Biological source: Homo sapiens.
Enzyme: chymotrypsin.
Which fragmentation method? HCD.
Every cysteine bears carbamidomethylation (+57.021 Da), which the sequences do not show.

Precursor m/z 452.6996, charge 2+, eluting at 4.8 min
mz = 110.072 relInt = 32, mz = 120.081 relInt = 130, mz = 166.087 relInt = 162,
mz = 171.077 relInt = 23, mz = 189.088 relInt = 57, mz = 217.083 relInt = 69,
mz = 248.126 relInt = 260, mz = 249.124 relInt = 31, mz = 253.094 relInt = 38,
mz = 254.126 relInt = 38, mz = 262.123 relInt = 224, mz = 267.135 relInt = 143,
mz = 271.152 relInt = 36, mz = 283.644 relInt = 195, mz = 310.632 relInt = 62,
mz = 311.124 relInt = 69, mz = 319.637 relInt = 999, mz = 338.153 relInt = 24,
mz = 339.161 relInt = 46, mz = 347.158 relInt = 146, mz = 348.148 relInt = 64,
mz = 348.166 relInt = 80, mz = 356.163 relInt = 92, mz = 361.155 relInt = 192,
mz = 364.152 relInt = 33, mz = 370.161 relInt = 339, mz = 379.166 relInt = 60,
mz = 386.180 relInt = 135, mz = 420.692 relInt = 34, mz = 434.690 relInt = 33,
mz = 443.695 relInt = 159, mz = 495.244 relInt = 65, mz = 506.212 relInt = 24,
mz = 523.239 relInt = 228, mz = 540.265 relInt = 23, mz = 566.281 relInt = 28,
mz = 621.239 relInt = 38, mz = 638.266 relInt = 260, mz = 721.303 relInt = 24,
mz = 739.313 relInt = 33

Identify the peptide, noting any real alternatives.
- NRDHDTF, confident

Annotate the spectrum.
110.072 -> imm. H | 120.081 -> imm. F | 166.087 -> y1+ | 189.088 -> internal DT-CO | 217.083 -> internal DT | 249.124 -> y2-H2O+ | 253.094 -> internal DH | 254.126 -> b2-NH3+ | 262.123 -> b4++ | 267.135 -> y2+ | 271.152 -> b2+ | 310.632 -> b5-H2O++ | 311.124 -> b5-NH3++ | 319.637 -> b5++ | 361.155 -> b6-H2O++ | 364.152 -> y3-H2O+ | 370.161 -> b6++ | 386.180 -> b3+ | 443.695 -> p-H2O++ | 495.244 -> a4+ | 506.212 -> b4-NH3+ | 523.239 -> b4+ | 621.239 -> b5-NH3+ | 638.266 -> b5+ | 721.303 -> b6-H2O+ | 739.313 -> b6+

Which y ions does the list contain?
y1 and y2.